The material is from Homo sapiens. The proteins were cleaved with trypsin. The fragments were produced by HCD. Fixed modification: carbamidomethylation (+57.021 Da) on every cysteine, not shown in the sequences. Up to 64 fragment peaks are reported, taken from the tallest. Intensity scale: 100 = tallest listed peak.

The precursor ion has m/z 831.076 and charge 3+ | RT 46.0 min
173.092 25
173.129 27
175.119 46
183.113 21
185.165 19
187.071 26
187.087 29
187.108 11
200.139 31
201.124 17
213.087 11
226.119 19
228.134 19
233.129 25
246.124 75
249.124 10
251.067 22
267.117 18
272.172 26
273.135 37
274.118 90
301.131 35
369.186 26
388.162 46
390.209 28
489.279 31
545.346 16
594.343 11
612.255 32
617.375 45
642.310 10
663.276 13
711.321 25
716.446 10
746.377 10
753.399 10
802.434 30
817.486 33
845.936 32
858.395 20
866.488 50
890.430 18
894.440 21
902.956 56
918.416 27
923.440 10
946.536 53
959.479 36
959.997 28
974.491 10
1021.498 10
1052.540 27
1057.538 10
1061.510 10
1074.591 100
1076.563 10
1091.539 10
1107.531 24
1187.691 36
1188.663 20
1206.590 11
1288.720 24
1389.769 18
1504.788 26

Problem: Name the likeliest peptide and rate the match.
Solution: SWNWLNGEDTTIQETVKVNTR
ID confidence: near certain

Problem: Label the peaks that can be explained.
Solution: 173.13 int TV-CO, 175.12 y1, 183.11 int TV-H2O, 187.07 int GE, 200.14 int LN-CO, 201.12 int TV, 228.13 int LN, 246.12 a2, 273.14 int WN-CO, 274.12 b2, 301.13 int WN, 388.16 b3, 390.21 y3, 489.28 y4, 594.34 y10++, 617.38 y5, 716.45 y6, 817.49 y7, 845.94 y15++, 858.40 b7, 894.44 y16-NH3++, 902.96 y16++, 946.54 y8, 1052.54 y18++, 1074.59 y9, 1187.69 y10, 1288.72 y11, 1389.77 y12, 1504.79 y13